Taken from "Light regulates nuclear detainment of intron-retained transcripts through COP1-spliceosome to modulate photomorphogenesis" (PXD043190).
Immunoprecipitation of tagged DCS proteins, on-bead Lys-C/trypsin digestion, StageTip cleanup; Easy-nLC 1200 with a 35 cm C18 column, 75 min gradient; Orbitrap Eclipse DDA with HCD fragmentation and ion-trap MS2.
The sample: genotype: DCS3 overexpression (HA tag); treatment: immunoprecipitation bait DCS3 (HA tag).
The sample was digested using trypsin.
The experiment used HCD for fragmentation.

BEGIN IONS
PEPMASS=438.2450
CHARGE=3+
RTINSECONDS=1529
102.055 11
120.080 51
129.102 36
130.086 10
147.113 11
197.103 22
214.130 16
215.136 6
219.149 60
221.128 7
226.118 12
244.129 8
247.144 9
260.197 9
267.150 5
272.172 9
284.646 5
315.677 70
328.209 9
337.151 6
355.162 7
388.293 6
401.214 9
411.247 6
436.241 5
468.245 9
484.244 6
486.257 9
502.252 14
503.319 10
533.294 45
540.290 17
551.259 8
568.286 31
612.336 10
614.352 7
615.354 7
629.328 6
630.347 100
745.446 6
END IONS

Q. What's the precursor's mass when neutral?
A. Multiplying (m/z − 1.00728) by 3 gives a neutral mass of 1311.713 Da.

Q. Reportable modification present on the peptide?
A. No, none to report.

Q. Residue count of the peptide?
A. 11 residues long.

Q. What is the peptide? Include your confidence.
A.
- GRPQELEDKLK [0.99]

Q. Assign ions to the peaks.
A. {"E immonium": 102.055, "y(1)-H2O+": 129.102, "y(1)-NH3+": 130.086, "y(1)+": 147.113, "b(2)-NH3+": 197.103, "b(2)+": 214.130, "b(2)+ isotope": 215.136, "y(2)+": 260.197, "b(5)++": 284.646, "PQE-H2O internal": 337.151, "PQE internal": 355.162, "y(3)+": 388.293, "PQEL internal": 468.245, "LEDK internal": 486.257, "y(4)+": 503.319, "a(5)+": 540.290, "b(5)-NH3+": 551.259, "b(5)+": 568.286, "y(5)-H2O+": 614.352, "y(6)+": 745.446}

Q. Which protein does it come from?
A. DExH-box ATP-dependent RNA helicase DExH12 (BRR2A, Q9SYP1), residues 62 to 72; the same sequence is also encoded elsewhere (other genes: 2).

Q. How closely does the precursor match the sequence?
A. The calculated value is m/z 438.2455, and the resulting error is -1.1 ppm.